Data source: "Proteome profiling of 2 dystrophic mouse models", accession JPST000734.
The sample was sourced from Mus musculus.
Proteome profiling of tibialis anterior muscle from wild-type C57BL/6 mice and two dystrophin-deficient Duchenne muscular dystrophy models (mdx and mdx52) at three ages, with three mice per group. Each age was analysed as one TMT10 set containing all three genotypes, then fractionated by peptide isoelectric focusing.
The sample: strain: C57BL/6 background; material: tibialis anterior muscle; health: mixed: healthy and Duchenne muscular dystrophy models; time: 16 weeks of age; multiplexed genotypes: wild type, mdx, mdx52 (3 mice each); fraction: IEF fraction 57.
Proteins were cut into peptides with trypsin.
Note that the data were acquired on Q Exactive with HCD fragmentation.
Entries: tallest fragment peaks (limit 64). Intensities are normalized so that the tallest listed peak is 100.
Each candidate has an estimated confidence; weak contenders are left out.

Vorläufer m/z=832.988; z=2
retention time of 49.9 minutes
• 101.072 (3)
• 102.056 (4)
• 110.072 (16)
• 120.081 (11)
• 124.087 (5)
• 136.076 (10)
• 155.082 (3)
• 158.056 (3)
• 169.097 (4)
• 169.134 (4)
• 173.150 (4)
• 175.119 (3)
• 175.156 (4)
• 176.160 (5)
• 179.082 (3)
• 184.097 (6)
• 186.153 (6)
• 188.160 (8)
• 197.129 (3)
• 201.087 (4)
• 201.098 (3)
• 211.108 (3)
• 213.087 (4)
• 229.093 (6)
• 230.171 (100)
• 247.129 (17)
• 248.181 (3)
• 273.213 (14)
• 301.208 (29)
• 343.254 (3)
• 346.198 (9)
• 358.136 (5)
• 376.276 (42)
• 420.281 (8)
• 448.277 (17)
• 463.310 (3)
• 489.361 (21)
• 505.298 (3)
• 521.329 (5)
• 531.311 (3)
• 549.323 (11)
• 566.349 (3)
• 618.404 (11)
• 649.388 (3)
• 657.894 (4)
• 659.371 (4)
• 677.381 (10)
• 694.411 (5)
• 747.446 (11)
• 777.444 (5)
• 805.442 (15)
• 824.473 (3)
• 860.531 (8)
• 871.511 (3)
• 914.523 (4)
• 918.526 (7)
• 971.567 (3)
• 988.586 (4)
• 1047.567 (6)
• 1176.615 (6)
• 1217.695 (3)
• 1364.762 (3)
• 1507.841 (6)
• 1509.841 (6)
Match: [TMT6plex]-AFTQQIEELK[TMT6plex], 0.99
Mods: a TMT 6/10/11-plex tag on the N-terminus and a TMT 6/10/11-plex tag on K10; Chemical formula: C70[13C]8H127N15[15N]2O22; Monoisotopic mass: 1663.9551 Da; Measured neutral mass: 1663.961 Da; Termini: one end was not made by the enzyme; Order not shown by the fragments: none
Assignments: intact tag (230.17), y1 (376.28), b1 (301.21), y2 (489.36), b2 (448.28), b5 (805.44), a1 (273.21), b3 (549.32), immonium F (120.08), y3 (618.40), y4 (747.45), b4 (677.38), y5 (860.53), a2 (420.28), b6 (918.53), b7 (1047.57), b8 (1176.62), a5 (777.44), a3 (521.33), immonium E (102.06), b4-H2O (659.37), y6 (988.59), y6-NH3 (971.57), immonium Q (101.07), precursor-NH3²⁺ (824.47), y8 (1217.70), y9 (1364.76), a4 (649.39), b3-H2O (531.31)